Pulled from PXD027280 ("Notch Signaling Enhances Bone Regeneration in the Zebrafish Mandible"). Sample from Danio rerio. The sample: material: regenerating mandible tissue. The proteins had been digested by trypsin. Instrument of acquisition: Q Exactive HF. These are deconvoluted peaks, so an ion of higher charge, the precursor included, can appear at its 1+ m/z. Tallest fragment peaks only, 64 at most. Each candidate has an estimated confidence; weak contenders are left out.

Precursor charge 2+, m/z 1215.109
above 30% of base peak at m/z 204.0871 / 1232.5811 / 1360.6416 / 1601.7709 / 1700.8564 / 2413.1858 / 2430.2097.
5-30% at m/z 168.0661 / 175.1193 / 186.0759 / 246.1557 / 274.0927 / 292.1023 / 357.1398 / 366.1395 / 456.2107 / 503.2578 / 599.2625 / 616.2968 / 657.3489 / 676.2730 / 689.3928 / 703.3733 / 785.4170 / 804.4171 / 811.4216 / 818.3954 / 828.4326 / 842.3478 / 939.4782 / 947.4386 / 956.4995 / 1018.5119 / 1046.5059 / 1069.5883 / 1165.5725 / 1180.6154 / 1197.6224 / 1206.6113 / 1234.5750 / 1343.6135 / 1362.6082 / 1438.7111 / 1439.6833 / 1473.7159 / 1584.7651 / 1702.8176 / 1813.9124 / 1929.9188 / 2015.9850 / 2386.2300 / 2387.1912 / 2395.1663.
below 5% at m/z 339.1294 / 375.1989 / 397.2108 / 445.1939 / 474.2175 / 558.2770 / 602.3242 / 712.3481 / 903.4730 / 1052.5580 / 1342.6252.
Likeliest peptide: [Carbamyl]-KLESDLVQIQGEVEDTVQEAR (confidence 60%); K[Carbamyl]LESDLVQIQGEVEDTVQEAR (confidence 30%)
Source protein: Myosin heavy chain 4 (myhc4, A2BGX6)
Protein positions: 1731-1751
Species: Danio rerio
Observed mass: 2428.203 Da
Fragment matches (first sequence): y1 175.1193, y2 246.1557, y3 375.1989, b3-NH3 397.2108, LESD internal 445.1939, y4 503.2578, b5-NH3 599.2625, y5 602.3242, b5 616.2968, y6 703.3733, b6-NH3 712.3481, b7-NH3 811.4216, y7 818.3954, b7 828.4326, b8-NH3 939.4782, y8 947.4386, b8 956.4995, y9 1046.5059, b9-NH3 1052.5580, b9 1069.5883, b10-NH3 1180.6154, precursor-NH3++ 1206.6113, y11 1232.5811, y12-H2O 1342.6252, y12-NH3 1343.6135, y12 1360.6416, y13 1473.7159, y14-NH3 1584.7651, y14 1601.7709, y15 1700.8564, y16 1813.9124, y18 2015.9850